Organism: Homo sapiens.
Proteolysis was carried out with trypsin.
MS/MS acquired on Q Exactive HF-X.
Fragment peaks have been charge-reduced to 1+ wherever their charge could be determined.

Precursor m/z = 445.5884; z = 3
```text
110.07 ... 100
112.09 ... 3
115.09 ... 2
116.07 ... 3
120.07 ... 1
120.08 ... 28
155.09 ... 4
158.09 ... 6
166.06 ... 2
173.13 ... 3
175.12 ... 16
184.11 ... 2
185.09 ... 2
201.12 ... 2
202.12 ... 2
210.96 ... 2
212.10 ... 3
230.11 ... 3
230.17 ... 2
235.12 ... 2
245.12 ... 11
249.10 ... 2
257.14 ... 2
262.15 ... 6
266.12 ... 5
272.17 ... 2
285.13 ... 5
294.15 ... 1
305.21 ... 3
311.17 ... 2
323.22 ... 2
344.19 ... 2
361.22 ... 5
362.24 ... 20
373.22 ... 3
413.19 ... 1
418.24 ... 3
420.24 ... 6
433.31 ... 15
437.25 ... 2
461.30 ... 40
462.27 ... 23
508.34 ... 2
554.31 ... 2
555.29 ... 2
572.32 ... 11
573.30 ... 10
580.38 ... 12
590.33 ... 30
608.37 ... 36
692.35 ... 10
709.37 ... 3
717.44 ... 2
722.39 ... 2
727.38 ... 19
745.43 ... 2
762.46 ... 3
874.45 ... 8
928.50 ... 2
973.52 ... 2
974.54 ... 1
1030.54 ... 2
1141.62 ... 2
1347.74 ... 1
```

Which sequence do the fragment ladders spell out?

The precursor's neutral mass is 1333.743 Da, given m/z 445.5884 and charge 3+.

y-ion ladder, read starting at the C-terminus, from H2O plus a proton (19.018):
y1 175.12: +156.10 = R
y2 262.15: +87.03 = S
y3 361.22: +99.07 = V
y4 462.27: +101.05 = T
y5 590.33: +128.06 = Q
y6 727.38: +137.05 = H
y7 874.45: +147.07 = F
y8 973.52: +99.07 = V
From the final y ion to the full peptide (MH+): 361.23 = G with the terminal +304.21

In the b series, reading runs from the N-terminus and begins at a proton (1.007):
b1 362.24: +361.23 = G with the terminal +304.21
b2 461.30: +99.06 = V
b3 608.37: +147.07 = F
b4 745.43: +137.06 = H
b6 974.54: +229.11 = possibly Q + T (order not shown)
(MH+ - H2O) less the final b ion: 342.20 = possibly R + W (order not shown)

The peptide in the match is (tmtpro)-GVFHQTVSR, at 1333.743 Da by calculation.

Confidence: 0.99
Peaks accounted for: 110.07: imm(H), 461.30: b2, 608.37: b3, 590.33: y5, 120.08: imm(F), 462.27: y4, 362.24: b1, 727.38: y6, 175.12: y1, 433.31: a2, 580.38: a3, 572.32: y5-H2O, 245.12: y2-NH3, 573.30: y5-NH3, 874.45: y7, 158.09: y1-NH3, 262.15: y2, 361.22: y3, 285.13: int FH, 266.12: int HQ, 212.10: int QT-H2O, 173.13: int TV-CO, 709.37: y6-H2O, 112.09: imm(R-NH3), 373.22: b4(2+), 305.21: intact tag, 230.11: int QT, 257.14: int FH-CO, 202.12: int QT-CO, 745.43: b4, 344.19: y3-NH3, 201.12: int TV, 717.44: a4, 973.52: y8, 437.25: b5(2+), 413.19: int FHQ, 974.54: b6